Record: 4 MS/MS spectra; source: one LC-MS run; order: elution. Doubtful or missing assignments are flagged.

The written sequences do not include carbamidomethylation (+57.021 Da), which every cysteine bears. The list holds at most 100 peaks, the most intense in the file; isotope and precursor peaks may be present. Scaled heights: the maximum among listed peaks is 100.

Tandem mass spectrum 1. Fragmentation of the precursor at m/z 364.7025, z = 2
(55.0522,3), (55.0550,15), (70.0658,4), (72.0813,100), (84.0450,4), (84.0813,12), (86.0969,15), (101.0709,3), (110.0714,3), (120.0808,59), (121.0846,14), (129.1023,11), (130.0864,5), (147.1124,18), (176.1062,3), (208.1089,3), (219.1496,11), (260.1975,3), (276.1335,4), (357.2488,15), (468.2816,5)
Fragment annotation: nothing assigned
Suggested sequence: no confident match

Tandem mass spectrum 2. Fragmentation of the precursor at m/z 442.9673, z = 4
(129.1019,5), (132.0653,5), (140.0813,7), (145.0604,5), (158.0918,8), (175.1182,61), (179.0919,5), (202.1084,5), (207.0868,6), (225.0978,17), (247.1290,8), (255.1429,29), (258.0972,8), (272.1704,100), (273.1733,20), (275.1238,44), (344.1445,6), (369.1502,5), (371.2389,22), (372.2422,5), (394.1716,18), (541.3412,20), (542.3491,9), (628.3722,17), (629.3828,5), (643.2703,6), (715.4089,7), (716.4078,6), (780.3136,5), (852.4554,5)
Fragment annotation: nothing assigned
Suggested sequence: unassigned

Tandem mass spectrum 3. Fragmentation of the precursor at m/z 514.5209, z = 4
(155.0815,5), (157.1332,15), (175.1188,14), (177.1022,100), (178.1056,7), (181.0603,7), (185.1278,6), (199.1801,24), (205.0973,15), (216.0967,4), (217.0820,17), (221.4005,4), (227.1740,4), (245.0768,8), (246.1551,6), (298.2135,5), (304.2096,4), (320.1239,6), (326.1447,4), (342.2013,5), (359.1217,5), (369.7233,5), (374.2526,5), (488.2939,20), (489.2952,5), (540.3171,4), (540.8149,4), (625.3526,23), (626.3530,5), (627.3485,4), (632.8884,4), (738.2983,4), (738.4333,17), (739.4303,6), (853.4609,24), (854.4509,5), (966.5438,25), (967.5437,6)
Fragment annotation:
int(AL-28) 157.1332
y1 175.1188
a2 177.1022
a2 13C 178.1056
int(AL) 185.1278
int(LI-28) 199.1801
b2 205.0973
int(NT) 216.0967
int(DE-28) 217.0820
int(LI) 227.1740
int(DE) 245.0768
y2 246.1551
int(ALI) 298.2135
b3 320.1239
int(ILD) 342.2013
int(DEN) 359.1217
y6^2+ 369.7233
y3 374.2526
y4 488.2939
y4 13C 489.2952
y9^2+ 540.3171
y9^2+ 13C 540.8149
y5 625.3526
y5 13C 626.3530
y6 738.4333
y6 13C 739.4303
y7 853.4609
y8 966.5438
y8 13C 967.5437
Suggested sequence: GFDENTQALILDLHNKAR
Chance of being right: 99%
Matched intensity: 90%
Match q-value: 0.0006

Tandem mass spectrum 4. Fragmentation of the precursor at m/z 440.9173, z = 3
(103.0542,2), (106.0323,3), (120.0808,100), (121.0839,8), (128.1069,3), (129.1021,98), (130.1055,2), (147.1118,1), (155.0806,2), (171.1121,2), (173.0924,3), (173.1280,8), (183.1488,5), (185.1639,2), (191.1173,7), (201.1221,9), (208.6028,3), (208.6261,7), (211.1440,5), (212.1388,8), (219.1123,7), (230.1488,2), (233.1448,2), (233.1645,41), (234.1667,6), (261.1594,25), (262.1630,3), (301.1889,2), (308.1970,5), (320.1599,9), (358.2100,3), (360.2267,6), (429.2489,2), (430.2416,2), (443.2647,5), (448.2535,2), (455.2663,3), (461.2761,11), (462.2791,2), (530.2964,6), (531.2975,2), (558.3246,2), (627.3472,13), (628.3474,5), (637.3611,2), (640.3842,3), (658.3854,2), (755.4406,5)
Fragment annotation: nothing assigned
Suggested sequence: unknown

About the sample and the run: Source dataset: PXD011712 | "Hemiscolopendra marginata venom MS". Biological source: Hemiscolopendra marginata. The sample: material: whole venom; treatment: spiked with E. coli protein standards. The digesting enzyme was trypsin. The mass spectrometer used for acquisition was Q Exactive.